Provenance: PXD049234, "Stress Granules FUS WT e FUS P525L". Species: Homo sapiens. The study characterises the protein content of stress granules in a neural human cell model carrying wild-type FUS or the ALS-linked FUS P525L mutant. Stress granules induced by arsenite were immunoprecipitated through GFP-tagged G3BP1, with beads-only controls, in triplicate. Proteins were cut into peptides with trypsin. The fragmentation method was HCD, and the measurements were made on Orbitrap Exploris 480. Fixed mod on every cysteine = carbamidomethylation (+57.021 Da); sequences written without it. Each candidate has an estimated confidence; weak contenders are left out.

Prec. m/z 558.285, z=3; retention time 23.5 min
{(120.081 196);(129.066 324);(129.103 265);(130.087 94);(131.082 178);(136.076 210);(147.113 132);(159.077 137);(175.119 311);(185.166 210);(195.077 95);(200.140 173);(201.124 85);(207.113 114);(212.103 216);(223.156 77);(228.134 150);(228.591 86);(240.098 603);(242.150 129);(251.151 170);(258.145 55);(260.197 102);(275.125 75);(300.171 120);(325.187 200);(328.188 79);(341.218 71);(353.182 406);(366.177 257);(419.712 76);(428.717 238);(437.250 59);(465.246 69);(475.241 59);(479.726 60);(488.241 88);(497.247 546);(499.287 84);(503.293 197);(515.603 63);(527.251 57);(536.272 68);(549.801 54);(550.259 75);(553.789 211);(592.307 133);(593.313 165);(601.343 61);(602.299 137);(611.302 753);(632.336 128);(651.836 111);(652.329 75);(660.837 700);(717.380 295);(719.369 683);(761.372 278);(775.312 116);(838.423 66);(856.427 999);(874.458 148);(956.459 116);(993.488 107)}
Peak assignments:
m/z 175.119: y1
m/z 201.124: internal-SL
m/z 212.103: a2
m/z 223.156: internal-LH-CO
m/z 240.098: b2
m/z 242.150: internal-QL
m/z 251.151: internal-LH
m/z 275.125: internal-HH
m/z 325.187: a3
m/z 328.188: internal-LVD
m/z 341.218: internal-QLV
m/z 353.182: b3
m/z 366.177: internal-DLH
m/z 419.712: y7-H2O++
m/z 428.717: y7++
m/z 465.246: internal-VDLH
m/z 475.241: internal-LHHS
m/z 488.241: y8-H2O++
m/z 497.247: y8++
m/z 503.293: y4
m/z 553.789: y9++
m/z 602.299: y10-H2O++
m/z 611.302: y10++
m/z 632.336: y5
m/z 651.836: y11-H2O++
m/z 652.329: y11-NH3++
m/z 660.837: y11++
m/z 717.380: y12++
m/z 719.369: y6
m/z 838.423: y7-H2O
m/z 856.427: y7
m/z 993.488: y8
First choice: [-17.0265]-QQLVDLHHSESLQR
Est. probability: 99%
PTMs: cyclisation to pyroglutamate on the N-terminus
Calculated mass: 1671.8329 Da
Intensity explained: 66%
Observed mass: 1671.833 Da
Order taken from the database: Q1-Q2, S11-Q13